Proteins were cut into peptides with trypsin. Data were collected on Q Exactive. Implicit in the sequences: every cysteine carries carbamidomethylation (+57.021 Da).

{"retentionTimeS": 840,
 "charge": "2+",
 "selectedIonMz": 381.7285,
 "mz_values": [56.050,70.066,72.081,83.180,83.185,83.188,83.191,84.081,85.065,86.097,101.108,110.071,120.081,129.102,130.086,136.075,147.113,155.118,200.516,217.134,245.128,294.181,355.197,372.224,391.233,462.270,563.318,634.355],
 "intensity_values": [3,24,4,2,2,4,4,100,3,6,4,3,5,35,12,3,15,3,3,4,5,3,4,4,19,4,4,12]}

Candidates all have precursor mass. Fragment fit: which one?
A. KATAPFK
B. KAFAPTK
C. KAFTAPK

Answer: A
Matched fragment ions of the b and y series: 7 for A, 3 for B and 3 for C.

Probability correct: 0.99
Annotated peaks:
* 147.113 = y1 +K
* 294.181 = y2 +F
* 391.233 = y3 +P
* 462.270 = y4 +A
* 563.318 = y5 +T
* 634.355 = y6 +A
* 372.224 = b4
* 129.102 = y1-H2O
* 130.086 = y1-NH3
* 355.197 = b4-NH3
* 101.108 = a1
* 70.066 = P immonium
* 84.081 = K-NH3 immonium
* 120.081 = F immonium